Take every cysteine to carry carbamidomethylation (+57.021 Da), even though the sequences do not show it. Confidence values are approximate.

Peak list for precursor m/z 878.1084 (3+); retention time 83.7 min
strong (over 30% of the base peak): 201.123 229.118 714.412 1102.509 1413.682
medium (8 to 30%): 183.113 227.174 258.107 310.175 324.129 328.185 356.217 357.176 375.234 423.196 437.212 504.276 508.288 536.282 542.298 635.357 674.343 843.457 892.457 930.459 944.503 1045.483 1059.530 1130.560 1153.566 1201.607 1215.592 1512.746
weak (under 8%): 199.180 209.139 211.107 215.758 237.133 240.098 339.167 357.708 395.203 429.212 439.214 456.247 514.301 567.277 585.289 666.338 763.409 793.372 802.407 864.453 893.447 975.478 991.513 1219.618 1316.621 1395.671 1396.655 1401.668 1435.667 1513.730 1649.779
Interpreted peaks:
ion	m/z
y3	375.234
y4	504.276
y6	714.412
y6^2+	357.708
y7	843.457
y8	944.503
y9	1059.530
y10	1130.560
y11	1201.607
y12	1316.621
y13	1413.682
y14	1512.746
b2	229.118
b3	328.185
b5	585.289
b11	1219.618
y13-18	1395.671
y13-17	1396.655
b2-18	211.107
b3-18	310.175
b4-18	439.214
b5-18	567.277
b6-18	666.338
a2	201.123
int(HV-28)	209.139
int(HV)	237.133
int(EQ-18)	240.098
int(EQ)	258.107
int(GEH)	324.129
int(VEQ-18)	339.167
int(VEQ)	357.176
int(GEHV)	423.196
int(LGEH)	437.212
int(VVEQ)	456.247
Sequence: EVVEQVLGEHVPDAADTEPIEVTR [confident, 99%]
Chemical formula: C113H182N30O42; Calculated monoisotopic mass: 2631.3028 Da; Matched intensity: 62%; Neutral mass: 2631.303 Da; Order taken from the database: E1-V2, E4-Q5, V6-H10, P19-I20, V22-R24

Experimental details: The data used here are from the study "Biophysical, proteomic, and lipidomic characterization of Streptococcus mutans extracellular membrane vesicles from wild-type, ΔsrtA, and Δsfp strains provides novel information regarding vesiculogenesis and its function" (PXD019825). Organism of origin: Streptococcus mutans serotype C. Recorded for this sample: material: cytoplasmic membrane; medium: Terleckyj defined medium; genotype: srtA deletion. Peptides were generated by digestion with trypsin. MS used: Q Exactive HF.